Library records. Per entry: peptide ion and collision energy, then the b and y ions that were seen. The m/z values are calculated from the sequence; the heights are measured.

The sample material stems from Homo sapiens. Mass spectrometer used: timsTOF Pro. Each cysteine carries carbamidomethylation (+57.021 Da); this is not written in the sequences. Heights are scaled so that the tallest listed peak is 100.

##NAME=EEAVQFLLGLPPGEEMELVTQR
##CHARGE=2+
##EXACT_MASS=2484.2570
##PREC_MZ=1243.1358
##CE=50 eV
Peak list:
557.257,58 "b5"
704.325,62 "b6"
817.409,25 "b7"
876.461,76 "y7"
930.493,100 "b8"
987.515,100 "b9"
1005.503,82 "y8"
1100.599,98 "b10"
1288.620,84 "y11"
1385.673,93 "y12"
1555.778,71 "y14"
//

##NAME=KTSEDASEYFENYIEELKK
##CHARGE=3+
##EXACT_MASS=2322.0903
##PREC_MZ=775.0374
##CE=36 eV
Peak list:
275.208,55 "y2"
388.292,26 "y3"
506.217,99 "b9^2"
517.334,49 "y4"
518.787,74 "y8^2"
561.251,58 "b5"
579.751,89 "b10^2"
583.309,90 "y9^2"
632.289,55 "b6"
646.377,100 "y5"
656.843,99 "y10^2"
701.294,90 "b12^2"
719.321,95 "b7"
759.461,89 "y6"
802.896,50 "y12^2"
848.363,55 "b8"
922.524,65 "y7"
1003.965,18 "y16^2"
1011.427,56 "b9"
1036.567,66 "y8"
1047.481,78 "y17^2"
1089.000,25 "b18^2"
1098.005,50 "y18^2"
1158.495,57 "b10"
1165.610,59 "y9"
1312.678,31 "y10"
1475.742,32 "y11"
1564.644,25 "b13"
//

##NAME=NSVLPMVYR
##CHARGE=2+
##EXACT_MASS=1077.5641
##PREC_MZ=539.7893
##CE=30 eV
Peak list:
301.151,33 "b3"
568.291,21 "y4"
665.344,100 "y5"
778.428,60 "y6"
877.496,38 "y7"
//

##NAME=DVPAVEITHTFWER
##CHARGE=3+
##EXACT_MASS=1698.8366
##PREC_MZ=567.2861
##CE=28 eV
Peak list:
488.735,69 "y7^2"
490.241,49 "y3"
609.799,60 "y9^2"
637.309,39 "y4"
659.333,81 "y10^2"
694.852,88 "y11^2"
738.357,71 "y5"
743.378,100 "y12^2"
875.416,14 "y6"
976.464,46 "y7"
1089.548,66 "y8"
1218.590,77 "y9"
//

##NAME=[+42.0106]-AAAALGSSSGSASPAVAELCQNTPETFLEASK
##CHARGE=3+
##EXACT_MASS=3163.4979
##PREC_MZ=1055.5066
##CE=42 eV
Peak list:
327.166,45 "b4"
497.272,43 "b6"
584.304,18 "b7"
694.377,29 "y6"
973.458,21 "b12"
1096.531,22 "y20^2"
1122.568,25 "y10"
1204.076,100 "y23^2"
//